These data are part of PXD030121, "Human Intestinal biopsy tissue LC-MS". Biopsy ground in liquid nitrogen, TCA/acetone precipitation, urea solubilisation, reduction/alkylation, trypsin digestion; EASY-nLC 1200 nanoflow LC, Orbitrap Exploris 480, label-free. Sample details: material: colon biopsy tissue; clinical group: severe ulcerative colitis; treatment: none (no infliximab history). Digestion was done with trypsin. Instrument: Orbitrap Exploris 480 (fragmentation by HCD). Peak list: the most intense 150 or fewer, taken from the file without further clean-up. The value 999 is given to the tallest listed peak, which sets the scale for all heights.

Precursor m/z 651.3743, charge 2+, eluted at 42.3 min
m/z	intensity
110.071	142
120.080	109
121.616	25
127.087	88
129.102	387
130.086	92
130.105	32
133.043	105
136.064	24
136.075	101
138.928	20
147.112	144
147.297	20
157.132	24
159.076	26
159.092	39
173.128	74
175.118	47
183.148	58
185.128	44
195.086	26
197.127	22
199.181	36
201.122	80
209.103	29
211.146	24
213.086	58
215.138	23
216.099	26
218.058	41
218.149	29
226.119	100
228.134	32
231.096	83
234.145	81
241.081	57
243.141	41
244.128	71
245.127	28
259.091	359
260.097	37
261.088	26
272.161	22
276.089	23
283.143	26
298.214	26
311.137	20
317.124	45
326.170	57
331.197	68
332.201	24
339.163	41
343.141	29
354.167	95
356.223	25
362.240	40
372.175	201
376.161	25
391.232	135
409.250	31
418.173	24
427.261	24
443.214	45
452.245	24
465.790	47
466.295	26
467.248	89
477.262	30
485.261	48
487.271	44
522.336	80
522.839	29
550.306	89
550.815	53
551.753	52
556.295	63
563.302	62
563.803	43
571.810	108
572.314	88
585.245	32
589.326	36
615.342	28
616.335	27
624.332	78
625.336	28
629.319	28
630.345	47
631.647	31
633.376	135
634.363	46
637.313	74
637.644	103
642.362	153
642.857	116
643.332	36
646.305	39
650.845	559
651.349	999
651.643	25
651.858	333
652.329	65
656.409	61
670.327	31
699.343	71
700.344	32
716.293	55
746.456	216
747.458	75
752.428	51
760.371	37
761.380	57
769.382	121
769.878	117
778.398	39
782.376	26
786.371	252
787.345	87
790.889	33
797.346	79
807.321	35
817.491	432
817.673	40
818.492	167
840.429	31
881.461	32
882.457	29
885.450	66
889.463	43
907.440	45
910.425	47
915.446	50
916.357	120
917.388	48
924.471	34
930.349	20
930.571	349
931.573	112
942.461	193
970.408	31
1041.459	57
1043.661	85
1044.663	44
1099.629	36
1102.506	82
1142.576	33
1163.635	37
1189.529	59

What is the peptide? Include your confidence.
EEILAINKPFK
Reliability: firm
Next best: none

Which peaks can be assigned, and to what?
817.491 [y7], 129.102 [y1-H2O], 259.091 [b2], 930.571 [y8], 746.456 [y6], 372.175 [b3], 818.492 [y7 isotope], 642.362 [parent-H2O++], 147.112 [y1], 633.376 [y5], 391.232 [y3], 931.573 [y8 isotope], 120.080 [immonium F], 354.167 [b3-H2O], 130.086 [y1-NH3], 467.248 [b4-H2O], 1043.661 [y9], 231.096 [a2], 522.336 [y9++], 747.458 [y6 isotope], 556.295 [b5], 241.081 [b2-H2O], 485.261 [b4], 465.790 [y8++], 1044.663 [y9 isotope], 260.097 [b2 isotope], 130.105 [y1-H2O isotope], 409.250 [y7++], 522.839 [y9++ isotope], 616.335 [y5-NH3], 466.295 [y8++ isotope], 298.214 [internal ILA]

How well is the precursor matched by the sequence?
With a calculated m/z of 651.3768, the error comes to -3.9 ppm.

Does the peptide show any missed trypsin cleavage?
Zero missed sites.

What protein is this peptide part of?
Cocaine esterase (CES2, O00748), residues 298 to 308.